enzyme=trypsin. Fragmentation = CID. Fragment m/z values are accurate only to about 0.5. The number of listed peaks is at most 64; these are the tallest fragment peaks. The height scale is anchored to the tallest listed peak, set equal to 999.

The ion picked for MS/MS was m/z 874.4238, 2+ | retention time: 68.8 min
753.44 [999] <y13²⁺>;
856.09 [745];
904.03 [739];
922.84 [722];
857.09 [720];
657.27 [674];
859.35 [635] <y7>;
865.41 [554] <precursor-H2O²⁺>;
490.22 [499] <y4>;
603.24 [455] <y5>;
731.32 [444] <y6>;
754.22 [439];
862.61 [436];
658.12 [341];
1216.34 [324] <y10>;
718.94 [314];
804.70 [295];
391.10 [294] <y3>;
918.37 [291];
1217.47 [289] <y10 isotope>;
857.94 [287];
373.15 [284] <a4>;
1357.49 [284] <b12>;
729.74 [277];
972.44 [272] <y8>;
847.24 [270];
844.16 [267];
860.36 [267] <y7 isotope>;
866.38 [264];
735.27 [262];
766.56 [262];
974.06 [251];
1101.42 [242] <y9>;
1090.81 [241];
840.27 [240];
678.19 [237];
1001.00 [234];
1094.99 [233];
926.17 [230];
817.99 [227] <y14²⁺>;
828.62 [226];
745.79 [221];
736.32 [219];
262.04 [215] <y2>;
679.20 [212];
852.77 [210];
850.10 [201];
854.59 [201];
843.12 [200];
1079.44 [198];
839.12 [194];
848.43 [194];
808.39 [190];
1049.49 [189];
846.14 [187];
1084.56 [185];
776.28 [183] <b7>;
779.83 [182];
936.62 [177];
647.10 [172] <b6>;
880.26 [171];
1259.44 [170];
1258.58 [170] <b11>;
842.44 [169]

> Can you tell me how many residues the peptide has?
15 amino acid residues.

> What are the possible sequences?
LETGMDELQQIVEDK
Reliability: very strong, 99%
Not ruled out: none in contention

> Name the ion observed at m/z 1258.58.
m/z 1258.58 represents b11, namely the first 11 residues (LETGMDELQQI), charge 1+.

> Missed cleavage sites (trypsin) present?
Missed sites: 0.

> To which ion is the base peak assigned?
At m/z 753.44 the ion is y13²⁺, which denotes the last 13 residues (TGMDELQQIVEDK), charge 2+.